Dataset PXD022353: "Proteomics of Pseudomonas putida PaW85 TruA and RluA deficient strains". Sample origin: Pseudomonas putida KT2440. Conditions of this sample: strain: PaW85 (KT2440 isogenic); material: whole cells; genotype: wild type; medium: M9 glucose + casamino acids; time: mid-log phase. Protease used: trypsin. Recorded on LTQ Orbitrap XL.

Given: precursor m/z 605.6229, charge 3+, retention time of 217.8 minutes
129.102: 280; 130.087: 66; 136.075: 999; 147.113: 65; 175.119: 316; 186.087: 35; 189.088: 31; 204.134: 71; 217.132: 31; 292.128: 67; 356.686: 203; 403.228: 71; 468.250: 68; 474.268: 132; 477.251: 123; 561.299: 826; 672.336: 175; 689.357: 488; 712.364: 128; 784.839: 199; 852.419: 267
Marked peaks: 175.119 [y1]; 403.228 [y3]; 474.268 [y4]; 561.299 [y5]; 689.357 [y6]; 852.419 [y7]; 186.087 [b2]; 672.336 [y6-NH3]; 292.128 [int. YQ]; 136.075 [imm. Y]
First choice: ANSDFIDSLYQSALDR
Confidence: highly likely
Next best: n/a
Mods: none
Error: -0.8 ppm
Intensity explained: 73%
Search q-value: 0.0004
Protein: DUF4214 domain-containing protein (PP_1794, Q88LY2)
Position in protein: 418-433
Order taken from the database: A1-N2, S3-L9, L14-D15